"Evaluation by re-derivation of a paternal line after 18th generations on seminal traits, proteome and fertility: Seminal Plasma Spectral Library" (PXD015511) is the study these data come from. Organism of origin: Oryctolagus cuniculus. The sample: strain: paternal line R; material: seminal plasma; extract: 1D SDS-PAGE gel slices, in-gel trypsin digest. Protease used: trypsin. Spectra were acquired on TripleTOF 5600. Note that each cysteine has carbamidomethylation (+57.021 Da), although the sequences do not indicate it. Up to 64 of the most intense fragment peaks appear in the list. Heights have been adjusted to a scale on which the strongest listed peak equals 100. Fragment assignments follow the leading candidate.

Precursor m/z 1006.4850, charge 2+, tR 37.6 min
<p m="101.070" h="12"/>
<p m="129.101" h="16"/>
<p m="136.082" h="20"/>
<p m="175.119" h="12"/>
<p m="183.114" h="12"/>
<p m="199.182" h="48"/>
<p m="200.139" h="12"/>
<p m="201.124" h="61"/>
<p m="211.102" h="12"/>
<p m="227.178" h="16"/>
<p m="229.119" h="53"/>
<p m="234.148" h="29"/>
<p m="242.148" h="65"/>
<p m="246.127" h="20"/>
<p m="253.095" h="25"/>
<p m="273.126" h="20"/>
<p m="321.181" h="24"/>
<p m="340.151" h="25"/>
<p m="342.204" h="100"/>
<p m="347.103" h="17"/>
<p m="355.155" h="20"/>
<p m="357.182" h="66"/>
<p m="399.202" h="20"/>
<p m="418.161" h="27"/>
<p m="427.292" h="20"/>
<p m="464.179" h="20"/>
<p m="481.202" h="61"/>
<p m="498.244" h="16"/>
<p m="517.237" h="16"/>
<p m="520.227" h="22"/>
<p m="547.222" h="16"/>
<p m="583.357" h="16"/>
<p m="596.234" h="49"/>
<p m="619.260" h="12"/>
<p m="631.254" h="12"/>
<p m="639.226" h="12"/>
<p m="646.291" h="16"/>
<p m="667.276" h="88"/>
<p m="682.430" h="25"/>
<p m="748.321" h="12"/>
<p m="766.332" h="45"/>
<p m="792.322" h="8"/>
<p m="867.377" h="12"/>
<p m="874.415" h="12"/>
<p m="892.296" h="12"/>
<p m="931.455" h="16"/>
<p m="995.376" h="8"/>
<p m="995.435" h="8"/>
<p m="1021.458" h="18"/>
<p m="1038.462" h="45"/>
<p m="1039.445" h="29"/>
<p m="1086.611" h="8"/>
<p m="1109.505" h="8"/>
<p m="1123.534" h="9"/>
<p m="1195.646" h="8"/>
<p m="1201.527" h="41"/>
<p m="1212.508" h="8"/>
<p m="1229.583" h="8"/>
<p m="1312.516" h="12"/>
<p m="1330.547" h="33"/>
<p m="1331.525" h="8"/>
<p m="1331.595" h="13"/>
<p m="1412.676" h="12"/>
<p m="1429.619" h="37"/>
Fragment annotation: 342.204: b3, 667.276: y6, 357.182: int DLQ, 481.202: y4, 201.124: int TV, 229.119: int LD, 596.234: y5, 199.182: a2, 766.332: y7, 1038.462: y10, 1201.527: y11, 1429.619: y13, 1330.547: y12, 234.148: y2, 682.430: b6, 321.181: y3, 464.179: y4-NH3, 347.103: int ADC, 129.101: y1-H2O, 227.178: b2, 583.357: b5, 101.070: immonium Q, 183.114: int TV-H2O, 748.321: y7-H2O, 867.377: y8, 1229.583: b11-NH3
Best candidate: LLDLQVEYGNTVADCSSK
Estimated probability: 99%
Modifications: only the fixed ones | Molecular formula: C85H138N22O32S | Calculated mass: 2010.9568 Da | Backbone bonds with an ion: 13 of 17 | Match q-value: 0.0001 | Observed mass: 2010.955 Da | Residues whose order the peaks leave open: L4-Q5, G9-N10, S17-K18